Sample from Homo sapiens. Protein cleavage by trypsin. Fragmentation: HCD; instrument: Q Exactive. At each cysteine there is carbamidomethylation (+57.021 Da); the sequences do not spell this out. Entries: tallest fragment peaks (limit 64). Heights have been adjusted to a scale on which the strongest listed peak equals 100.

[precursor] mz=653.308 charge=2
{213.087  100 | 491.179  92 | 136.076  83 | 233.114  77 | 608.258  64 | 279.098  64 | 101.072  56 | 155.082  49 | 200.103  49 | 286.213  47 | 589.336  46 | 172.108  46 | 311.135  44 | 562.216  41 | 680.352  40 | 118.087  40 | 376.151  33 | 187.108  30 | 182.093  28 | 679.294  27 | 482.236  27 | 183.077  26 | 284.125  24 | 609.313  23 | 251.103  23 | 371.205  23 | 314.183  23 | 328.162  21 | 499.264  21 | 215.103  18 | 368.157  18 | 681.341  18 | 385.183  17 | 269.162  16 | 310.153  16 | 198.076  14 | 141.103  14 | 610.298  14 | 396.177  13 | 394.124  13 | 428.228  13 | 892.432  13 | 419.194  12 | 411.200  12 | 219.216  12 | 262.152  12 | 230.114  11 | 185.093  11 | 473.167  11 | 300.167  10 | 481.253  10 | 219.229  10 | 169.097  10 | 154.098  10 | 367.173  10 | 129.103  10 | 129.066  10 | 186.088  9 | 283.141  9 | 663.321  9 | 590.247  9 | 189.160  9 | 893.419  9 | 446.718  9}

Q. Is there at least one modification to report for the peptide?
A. Yes. Modification entry: a diglycine remnant of ubiquitin on K5.

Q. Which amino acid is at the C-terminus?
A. Valine, symbol V.

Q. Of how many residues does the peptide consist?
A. Residues: 11.

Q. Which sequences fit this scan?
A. QAQGK[GG]APDYDV
ID confidence: firm, 99%

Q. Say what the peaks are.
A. 118.087: y1+; 233.114: y2+; 396.177: y3+; 608.258: y5+; 679.294: y6+; 200.103: b2+; 328.162: b3+; 385.183: b4+; 215.103: y2-H2O+; 590.247: y5-H2O+; 182.093: b2-H2O+; 183.077: b2-NH3+; 310.153: b3-H2O+; 311.135: b3-NH3+; 367.173: b4-H2O+; 368.157: b4-NH3+; 609.313: b5-H2O+; 610.298: b5-NH3+; 680.352: b6-H2O+; 892.432: b8-H2O+; 893.419: b8-NH3+; 446.718: b8-H2O++; 101.072: a1+; 172.108: a2+; 300.167: a3+; 141.103: internal AP-CO; 169.097: internal AP; 185.093: internal PD-CO; 186.088: internal QG; 213.087: internal PD; 251.103: internal DY-CO; 279.098: internal DY; 284.125: internal APD; 314.183: internal K[GG]A; 371.205: internal GK[GG]A; 376.151: internal PDY; 394.124: internal DYD; 428.228: internal QGK[GG]; 491.179: internal PDYD; 499.264: internal AQGK[GG]; 136.076: imm. Y

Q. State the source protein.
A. Vesicle-trafficking protein SEC22a (SEC22A, Q96IW7), residues 297 to 307.

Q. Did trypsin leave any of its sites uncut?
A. No site was missed.

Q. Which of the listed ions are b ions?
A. b2, b3 and b4.

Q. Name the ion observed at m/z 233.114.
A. The identity of the m/z 233.114 peak is y2+: the last 2 residues (DV), charge 1+.